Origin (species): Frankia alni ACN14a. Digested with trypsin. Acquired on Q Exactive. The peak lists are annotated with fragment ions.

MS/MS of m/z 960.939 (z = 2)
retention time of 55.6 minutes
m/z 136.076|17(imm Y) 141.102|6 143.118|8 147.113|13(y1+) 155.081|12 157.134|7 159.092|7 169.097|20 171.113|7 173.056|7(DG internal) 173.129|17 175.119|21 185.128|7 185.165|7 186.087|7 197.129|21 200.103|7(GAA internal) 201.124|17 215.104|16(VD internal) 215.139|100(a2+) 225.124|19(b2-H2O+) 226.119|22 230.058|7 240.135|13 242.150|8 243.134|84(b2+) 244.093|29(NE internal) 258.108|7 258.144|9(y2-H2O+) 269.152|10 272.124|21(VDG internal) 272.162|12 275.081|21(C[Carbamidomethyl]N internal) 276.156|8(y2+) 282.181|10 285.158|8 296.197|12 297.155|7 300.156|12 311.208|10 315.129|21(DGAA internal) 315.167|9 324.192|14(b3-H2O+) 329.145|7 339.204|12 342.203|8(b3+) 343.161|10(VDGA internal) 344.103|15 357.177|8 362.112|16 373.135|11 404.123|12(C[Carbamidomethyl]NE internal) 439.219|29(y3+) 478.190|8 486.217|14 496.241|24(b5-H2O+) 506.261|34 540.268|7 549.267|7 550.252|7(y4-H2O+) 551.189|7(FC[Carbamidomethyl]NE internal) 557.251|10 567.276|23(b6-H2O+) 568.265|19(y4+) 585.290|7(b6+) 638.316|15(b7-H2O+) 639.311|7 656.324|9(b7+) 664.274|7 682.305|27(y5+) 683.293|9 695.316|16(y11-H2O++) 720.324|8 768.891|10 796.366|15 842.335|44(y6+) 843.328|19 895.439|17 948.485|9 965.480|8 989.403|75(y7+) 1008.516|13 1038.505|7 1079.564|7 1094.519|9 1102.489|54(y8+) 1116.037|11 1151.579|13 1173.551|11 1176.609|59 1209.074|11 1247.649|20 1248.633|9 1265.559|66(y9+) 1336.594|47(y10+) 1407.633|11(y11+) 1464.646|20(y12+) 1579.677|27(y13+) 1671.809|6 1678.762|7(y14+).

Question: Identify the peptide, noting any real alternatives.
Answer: ELVDGAAYLFC[Carbamidomethyl]NEYEK (confident)

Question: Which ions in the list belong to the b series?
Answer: b2, b3, b6 and b7.